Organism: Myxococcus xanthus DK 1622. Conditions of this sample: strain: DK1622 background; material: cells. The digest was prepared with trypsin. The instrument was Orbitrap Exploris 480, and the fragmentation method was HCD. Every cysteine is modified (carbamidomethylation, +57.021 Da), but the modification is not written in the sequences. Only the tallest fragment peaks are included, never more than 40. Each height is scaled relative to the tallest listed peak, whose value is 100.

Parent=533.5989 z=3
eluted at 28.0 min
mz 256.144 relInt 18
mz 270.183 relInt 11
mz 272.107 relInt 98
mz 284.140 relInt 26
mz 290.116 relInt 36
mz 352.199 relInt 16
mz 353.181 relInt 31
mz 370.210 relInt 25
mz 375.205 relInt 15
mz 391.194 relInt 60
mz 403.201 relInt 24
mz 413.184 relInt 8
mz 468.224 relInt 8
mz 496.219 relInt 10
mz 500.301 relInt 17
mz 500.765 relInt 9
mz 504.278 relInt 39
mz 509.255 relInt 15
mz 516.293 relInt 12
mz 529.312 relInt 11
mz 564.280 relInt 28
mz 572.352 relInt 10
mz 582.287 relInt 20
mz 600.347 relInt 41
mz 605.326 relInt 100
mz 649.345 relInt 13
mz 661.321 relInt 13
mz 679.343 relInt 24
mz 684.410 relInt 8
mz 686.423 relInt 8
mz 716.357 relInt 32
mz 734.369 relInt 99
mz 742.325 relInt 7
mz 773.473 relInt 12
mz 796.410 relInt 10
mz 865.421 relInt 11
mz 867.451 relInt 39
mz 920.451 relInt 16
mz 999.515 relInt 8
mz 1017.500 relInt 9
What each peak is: 605.326 (y5+) | 734.369 (y6+) | 391.194 (y3+) | 504.278 (y4+) | 716.357 (y6-H2O+) | 353.181 (b3-NH3+) | 564.280 (b5-H2O+) | 284.140 (internal PW) | 370.210 (b3+) | 679.343 (b6+) | 582.287 (b5+) | 256.144 (internal PW-CO) | 352.199 (b3-H2O+) | 920.451 (y7+) | 509.255 (y8++) | 865.421 (b7+) | 496.219 (internal PDPW) | 1017.500 (y8+) | 413.184 (internal PWE)
Hits:
* QLQPDPWETLSER, secure
Mods: none | Theoretical neutral mass: 1597.7736 Da | Error: +0.8 ppm | Share of listed intensity explained: 59% | Source protein: Small ribosomal subunit protein bS1 (rpsA, Q1D5U8) | Observed mass: 1597.775 Da | Stretches of unproven order: Q1-Q3, P4-D5, S11-R13